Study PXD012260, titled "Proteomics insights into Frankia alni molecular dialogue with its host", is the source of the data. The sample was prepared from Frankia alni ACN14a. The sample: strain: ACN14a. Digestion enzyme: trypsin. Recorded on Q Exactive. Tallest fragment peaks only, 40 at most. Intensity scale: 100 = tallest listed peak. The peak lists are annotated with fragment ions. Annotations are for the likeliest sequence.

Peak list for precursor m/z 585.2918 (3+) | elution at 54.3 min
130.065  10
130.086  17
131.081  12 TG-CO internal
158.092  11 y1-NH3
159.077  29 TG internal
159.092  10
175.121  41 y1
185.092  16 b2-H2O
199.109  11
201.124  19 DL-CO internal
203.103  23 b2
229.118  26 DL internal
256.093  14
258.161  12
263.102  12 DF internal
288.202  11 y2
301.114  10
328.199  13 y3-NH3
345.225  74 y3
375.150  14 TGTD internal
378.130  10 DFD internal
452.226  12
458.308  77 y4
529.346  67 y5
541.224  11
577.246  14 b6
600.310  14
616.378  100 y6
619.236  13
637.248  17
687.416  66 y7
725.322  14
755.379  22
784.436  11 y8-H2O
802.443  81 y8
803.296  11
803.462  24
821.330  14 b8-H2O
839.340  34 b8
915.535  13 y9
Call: TTTGTDFDLDASAIGLR
Confidence: 99%
PTMs: none
Calculated mass: 1752.8530 Da
Error: +0.3 ppm
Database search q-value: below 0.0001
Precursor neutral mass: 1752.854 Da
Order not fixed by the main ion series: T3-D6, F7-D8